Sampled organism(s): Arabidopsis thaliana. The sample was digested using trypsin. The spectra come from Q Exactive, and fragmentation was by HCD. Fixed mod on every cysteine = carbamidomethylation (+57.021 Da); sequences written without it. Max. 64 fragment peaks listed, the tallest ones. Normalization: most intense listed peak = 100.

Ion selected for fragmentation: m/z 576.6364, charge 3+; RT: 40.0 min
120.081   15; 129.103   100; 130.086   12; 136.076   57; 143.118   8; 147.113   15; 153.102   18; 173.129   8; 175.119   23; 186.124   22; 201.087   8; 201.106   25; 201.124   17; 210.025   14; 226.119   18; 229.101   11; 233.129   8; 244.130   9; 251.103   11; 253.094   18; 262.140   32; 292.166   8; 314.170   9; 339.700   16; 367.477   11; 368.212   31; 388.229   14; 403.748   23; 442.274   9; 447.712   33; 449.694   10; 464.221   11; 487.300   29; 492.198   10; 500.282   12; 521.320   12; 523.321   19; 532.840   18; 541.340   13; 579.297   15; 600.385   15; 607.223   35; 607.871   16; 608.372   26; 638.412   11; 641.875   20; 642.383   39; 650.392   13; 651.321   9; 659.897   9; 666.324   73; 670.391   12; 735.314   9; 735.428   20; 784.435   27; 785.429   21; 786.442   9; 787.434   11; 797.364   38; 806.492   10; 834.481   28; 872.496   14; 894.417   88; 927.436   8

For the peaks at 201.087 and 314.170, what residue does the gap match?
The gap is 113.083, which matches leucine or isoleucine (L/I), residue mass 113.084.

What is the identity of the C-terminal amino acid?
R (arginine).

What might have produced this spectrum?
[Acetyl]-ASIKVHGVPMSTATMR
Certainty: 99%

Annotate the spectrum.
[(894.42, "y8"), (666.32, "y6"), (797.36, "y7"), (447.71, "y8^2+"), (368.21, "b7^2+"), (834.48, "b8"), (175.12, "y1"), (523.32, "b5-H2O"), (339.70, "b6^2+"), (579.30, "y5"), (541.34, "b5"), (806.49, "a8"), (314.17, "b3"), (201.09, "b2")]

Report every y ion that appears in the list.
y1, y5, y6, y7 and y8.

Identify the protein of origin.
Glutathione S-transferase F8, chloroplastic (GSTF8, Q96266), residues 50 to 65 (not unique: other genes encoding it, 4).